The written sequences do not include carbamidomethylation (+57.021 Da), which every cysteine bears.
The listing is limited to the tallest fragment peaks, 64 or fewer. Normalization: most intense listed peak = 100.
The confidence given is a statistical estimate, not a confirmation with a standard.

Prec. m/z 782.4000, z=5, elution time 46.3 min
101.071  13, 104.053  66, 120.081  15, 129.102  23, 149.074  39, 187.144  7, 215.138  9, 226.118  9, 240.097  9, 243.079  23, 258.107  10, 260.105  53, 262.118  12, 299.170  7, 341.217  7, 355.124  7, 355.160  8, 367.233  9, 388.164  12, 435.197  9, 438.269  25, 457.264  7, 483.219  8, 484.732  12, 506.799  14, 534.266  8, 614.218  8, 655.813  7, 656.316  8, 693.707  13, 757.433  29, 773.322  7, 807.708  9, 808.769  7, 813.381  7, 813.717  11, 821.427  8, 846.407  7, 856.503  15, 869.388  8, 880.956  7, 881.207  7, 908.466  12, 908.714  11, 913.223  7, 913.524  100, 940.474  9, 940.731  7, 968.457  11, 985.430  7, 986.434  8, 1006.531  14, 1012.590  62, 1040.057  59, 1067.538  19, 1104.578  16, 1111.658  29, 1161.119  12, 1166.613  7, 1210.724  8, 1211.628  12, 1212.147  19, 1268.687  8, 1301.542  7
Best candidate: MQQENMKPQEQLTLEPYERDHAVVVGVYRPPPK at M+1, probability 90%
Calculated monoisotopic mass: 3905.9557 Da
Bonds covered: 14 of 32
Species: Homo sapiens
Observed mass: 3906.964 Da (M+1 peak)
Stretches of unproven order: M1-Q2, E4-K7, P8-T13, P16-A22, Y28-R29, P31-K33
What each peak is: immonium Q (101.071); immonium M (104.053); y1-H2O (129.102); internal LT-CO (187.144); internal LT (215.138); internal PQ (226.118); internal QE-H2O (240.097); b2-NH3 (243.079); internal QE (258.107); b2 (260.105); y3 (341.217); internal PQE (355.160); b3 (388.164); y4 (438.269); y8^2+ (457.264); internal PQEQ (483.219); y9^2+ (506.799); b5-NH3 (614.218); y18^3+ (693.707); y6 (757.433); y7 (856.503); y8 (913.524); y26^3+ (1006.531); y9 (1012.590); y18^2+ (1040.057); y19^2+ (1104.578); y10 (1111.658); y20^2+ (1161.119); y11 (1210.724)

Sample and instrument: The sample originates from Homo sapiens. Sample conditions: strain: HEK293; material: cells; extract: total proteome; method: SILAC labelling; fraction: 07. Enzymatic digestion was performed using trypsin. These are HCD spectra.